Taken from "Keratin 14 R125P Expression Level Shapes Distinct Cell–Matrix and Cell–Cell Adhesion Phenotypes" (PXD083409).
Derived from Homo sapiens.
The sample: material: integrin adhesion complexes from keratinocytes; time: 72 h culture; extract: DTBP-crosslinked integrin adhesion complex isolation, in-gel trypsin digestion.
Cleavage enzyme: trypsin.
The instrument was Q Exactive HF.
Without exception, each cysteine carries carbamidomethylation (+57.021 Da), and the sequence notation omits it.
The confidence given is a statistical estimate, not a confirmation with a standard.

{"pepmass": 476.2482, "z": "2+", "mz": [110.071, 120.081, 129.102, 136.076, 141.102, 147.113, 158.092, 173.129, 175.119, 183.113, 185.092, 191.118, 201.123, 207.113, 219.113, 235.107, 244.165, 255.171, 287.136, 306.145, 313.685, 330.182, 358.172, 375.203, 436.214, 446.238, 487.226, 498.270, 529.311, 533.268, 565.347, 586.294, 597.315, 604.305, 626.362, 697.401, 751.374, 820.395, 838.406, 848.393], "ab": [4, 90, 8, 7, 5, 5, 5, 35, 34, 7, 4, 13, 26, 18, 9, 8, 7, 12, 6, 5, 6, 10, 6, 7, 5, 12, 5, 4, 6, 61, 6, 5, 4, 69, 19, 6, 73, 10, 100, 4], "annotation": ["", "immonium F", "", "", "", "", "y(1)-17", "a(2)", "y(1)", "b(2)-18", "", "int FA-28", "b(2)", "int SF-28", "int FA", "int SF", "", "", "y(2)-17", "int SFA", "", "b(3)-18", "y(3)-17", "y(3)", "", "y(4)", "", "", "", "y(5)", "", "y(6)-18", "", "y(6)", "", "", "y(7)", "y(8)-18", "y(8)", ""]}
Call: ISFASAAER
Probability correct: 99%
Modified residues: none
Calculated mass: 950.4821 Da
Precursor mass error: -0.3 ppm
Intensity explained: 84%
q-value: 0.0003
Organism: Homo sapiens
Stretches of unproven order: A7-E8